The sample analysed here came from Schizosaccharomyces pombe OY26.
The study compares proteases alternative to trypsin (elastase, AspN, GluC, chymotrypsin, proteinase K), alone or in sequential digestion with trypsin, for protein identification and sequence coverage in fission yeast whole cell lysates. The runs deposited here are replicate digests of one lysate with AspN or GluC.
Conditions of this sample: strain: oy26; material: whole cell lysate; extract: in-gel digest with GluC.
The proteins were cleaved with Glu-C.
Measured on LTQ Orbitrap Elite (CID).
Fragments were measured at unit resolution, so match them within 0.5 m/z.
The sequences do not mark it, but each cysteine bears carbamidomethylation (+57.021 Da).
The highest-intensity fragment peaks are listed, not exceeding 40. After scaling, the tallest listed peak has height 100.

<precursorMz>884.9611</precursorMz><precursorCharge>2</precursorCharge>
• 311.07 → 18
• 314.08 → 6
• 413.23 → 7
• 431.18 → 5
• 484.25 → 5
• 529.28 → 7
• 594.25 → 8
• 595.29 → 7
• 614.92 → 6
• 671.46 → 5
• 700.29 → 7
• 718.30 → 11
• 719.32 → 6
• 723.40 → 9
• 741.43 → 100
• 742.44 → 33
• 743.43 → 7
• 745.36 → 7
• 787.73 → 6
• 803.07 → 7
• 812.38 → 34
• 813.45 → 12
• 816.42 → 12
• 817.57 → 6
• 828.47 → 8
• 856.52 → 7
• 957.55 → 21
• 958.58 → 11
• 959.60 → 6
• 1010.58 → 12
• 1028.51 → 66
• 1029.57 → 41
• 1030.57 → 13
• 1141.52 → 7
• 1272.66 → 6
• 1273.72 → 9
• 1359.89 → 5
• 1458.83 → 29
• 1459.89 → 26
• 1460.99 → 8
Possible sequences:
  VLKTWLSEAPFSVYE: near certain, 99%
Chemical formula: C85H125N17O24 | Monoisotopic mass: 1767.9083 Da | Bond coverage: 7 of 14 | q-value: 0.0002 | Protein match: Mitochondrial import inner membrane translocase subunit tim44 (tim44, O60084) | Residues: 308-322 | Protein's organism: Schizosaccharomyces pombe | Measured neutral mass: 1767.908 Da | Order not fixed by the main ion series: V1-W5, A9-F11, Y14-E15
Annotated peaks:
311.07,y2
723.40,b6-H2O or y6-H2O
741.43,b6 or y6
812.38,y7
813.45,y7 M+1
828.47,b7
957.55,b8
958.58,b8 M+1
1010.58,b9-H2O
1028.51,y9
1029.57,y9 M+1
1141.52,y10
1272.66,b11
1359.89,b12
1458.83,b13
1459.89,b13 M+1